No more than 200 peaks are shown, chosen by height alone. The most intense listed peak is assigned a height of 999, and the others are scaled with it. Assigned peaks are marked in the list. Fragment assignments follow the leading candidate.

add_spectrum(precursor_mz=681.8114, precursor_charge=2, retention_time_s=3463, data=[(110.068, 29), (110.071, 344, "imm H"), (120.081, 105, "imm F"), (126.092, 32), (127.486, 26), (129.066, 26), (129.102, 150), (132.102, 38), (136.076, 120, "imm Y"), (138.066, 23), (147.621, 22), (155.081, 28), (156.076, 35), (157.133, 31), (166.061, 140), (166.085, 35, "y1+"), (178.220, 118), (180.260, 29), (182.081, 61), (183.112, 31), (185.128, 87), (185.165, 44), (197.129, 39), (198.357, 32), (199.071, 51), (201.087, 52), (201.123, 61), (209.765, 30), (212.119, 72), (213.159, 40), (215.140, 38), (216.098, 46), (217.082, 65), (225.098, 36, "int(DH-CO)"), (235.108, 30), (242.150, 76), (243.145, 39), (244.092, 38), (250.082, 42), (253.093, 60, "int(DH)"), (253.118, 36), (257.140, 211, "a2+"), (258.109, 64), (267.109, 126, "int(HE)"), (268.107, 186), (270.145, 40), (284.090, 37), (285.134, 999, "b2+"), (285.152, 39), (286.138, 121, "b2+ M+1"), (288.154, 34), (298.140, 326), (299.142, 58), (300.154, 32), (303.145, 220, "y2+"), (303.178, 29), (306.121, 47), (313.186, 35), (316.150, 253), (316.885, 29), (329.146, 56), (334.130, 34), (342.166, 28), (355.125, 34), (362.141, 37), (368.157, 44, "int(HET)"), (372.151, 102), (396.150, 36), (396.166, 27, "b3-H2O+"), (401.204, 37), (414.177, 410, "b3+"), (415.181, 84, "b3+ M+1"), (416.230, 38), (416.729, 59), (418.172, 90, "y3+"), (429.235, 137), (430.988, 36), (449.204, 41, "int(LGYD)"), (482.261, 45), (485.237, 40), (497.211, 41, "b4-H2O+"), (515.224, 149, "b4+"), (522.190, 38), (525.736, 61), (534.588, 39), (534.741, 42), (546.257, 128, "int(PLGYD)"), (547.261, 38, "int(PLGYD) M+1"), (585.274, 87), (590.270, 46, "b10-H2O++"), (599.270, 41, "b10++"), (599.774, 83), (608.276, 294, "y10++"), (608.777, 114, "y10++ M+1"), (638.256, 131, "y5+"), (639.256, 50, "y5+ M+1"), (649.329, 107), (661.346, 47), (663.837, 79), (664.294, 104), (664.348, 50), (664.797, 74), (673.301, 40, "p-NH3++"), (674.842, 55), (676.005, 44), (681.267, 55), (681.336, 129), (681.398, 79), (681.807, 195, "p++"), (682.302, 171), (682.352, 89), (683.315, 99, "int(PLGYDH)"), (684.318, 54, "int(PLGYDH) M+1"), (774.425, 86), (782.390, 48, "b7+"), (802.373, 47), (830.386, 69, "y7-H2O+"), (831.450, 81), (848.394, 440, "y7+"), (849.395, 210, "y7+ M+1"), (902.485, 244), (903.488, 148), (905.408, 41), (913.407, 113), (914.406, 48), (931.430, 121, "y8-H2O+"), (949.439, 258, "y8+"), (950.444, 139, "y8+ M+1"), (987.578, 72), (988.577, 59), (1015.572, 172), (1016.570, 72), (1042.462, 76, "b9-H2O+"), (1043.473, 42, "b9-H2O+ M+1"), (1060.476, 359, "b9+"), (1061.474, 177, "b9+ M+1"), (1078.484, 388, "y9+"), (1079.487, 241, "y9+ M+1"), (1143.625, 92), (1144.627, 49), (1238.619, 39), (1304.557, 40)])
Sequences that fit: {"FHETPLGYDHF": "99%"}
Mods: none | Chemical formula: C65H83N15O18 | Theoretical neutral mass: 1361.6041 Da | Backbone bonds with an ion: 9 of 10 | From protein: Protein kinase C eta type (PRKCH, P24723) | Protein positions: 87-97 | Species: Homo sapiens | Residues the ladder does not order: P5-L6

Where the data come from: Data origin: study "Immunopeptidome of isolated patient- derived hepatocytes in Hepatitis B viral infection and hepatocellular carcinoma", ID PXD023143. Derived from Homo sapiens. Sample details: extract: HLA-I bound peptides (immunoprecipitation). Keep in mind that nobody digested this sample with a protease before measuring it. Fragmentation by HCD; spectra measured on Orbitrap Fusion Lumos.